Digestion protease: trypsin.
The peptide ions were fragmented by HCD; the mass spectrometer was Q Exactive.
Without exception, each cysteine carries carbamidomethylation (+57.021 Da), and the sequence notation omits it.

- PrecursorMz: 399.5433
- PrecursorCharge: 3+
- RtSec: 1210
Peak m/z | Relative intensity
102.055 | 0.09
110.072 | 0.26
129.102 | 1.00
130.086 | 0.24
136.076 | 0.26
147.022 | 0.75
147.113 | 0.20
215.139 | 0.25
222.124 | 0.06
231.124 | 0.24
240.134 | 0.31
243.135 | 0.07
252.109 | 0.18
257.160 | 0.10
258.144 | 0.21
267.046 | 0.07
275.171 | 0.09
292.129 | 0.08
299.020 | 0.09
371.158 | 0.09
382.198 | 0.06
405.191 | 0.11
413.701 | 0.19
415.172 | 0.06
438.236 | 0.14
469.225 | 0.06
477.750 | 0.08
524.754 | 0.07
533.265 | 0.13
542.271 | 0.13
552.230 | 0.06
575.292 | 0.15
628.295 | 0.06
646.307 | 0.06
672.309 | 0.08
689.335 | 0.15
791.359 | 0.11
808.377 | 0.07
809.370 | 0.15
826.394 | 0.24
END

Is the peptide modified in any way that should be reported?
None.

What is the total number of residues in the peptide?
9 residues in total.

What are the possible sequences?
- IEKHNHYQK (0.99)

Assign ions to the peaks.
102.06  imm. E
110.07  imm. H
129.10  y(1)-H2O
130.09  y(1)-NH3
136.08  imm. Y
147.11  y(1)
215.14  a(2)
243.14  b(2)
252.11  int(HN)
257.16  y(2)-H2O
258.14  y(2)-NH3
275.17  y(2)
292.13  int(YQ)
405.19  y(6)-NH3^2
413.70  y(6)^2
415.17  int(NHY)
438.24  y(3)
477.75  y(7)^2
533.27  y(8)-H2O^2
542.27  y(8)^2
552.23  int(HNHY)
575.29  y(4)
672.31  y(5)-NH3
689.34  y(5)
809.37  y(6)-NH3
826.39  y(6)